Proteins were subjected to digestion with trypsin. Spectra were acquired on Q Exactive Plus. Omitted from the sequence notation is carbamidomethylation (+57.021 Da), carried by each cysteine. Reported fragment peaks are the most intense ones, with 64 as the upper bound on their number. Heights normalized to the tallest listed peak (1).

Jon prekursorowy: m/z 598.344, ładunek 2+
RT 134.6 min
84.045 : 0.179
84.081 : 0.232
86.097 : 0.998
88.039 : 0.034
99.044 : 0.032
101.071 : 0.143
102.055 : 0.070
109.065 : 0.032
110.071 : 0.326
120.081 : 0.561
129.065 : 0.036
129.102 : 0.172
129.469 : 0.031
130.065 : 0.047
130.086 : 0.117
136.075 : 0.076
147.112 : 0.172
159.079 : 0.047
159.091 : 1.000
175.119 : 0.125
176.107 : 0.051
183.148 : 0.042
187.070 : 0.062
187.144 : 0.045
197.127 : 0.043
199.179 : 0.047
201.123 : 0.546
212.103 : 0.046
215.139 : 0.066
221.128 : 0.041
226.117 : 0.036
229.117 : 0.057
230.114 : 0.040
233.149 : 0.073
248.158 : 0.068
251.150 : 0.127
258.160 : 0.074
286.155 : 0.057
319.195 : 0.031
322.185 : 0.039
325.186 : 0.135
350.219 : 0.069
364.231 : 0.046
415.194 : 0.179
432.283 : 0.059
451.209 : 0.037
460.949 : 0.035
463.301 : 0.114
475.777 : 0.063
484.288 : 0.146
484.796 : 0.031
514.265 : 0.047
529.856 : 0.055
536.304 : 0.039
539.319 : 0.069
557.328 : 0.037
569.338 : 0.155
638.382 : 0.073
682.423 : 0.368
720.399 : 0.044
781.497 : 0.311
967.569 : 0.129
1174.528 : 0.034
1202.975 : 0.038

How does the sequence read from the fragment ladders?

The precursor appears at m/z 598.344 with charge 2+; its neutral mass is 1194.673 Da.

Here is the y series, read from the C-terminus and starting from water plus a proton (19.018):
y1 147.112: +128.094 = K
y2 248.158: +101.046 = T
y3 319.195: +71.037 = A
y4 432.283: +113.088 = L/I
y5 569.338: +137.055 = H
y6 682.423: +113.085 = L/I
y7 781.497: +99.074 = V
y8 967.569: +186.072 = W
How far from the last y ion to MH+? 228.11 = tentatively D + L/I, or E + V, or M + P, order unknown

In the b series, reading runs from the N-terminus and begins at a proton (1.007):
b2 229.117: +228.110 = tentatively D + L/I, or E + V, or M + P, order unknown
b3 415.194: +186.077 = W
b4 514.265: +99.071 = V

So far the sequence reads {228.110}WVLHLATK, with masses in place of the unread parts. Any L could be I.

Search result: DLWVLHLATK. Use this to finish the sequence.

228.110 Da is DL, whose residues add up to 228.111.
The whole peptide comes to 1194.676 Da, against 1194.673 measured.

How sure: 99%
Peak annotations:
84.081	K-NH3 immonium
86.097	L/I immonium
88.039	a1
110.071	H immonium
129.102	y1-H2O
130.086	y1-NH3
147.112	y1
159.091	W immonium
201.123	a2
229.117	b2
248.158	y2
251.150	LH internal
258.160	WV-CO internal
286.155	WV internal
319.195	y3
322.185	HLA internal
350.219	VLH internal
364.231	LHL internal
415.194	b3
432.283	y4
463.301	VLHL internal
475.777	y8-NH3++
484.288	y8++
514.265	b4
569.338	y5
682.423	y6
781.497	y7
967.569	y8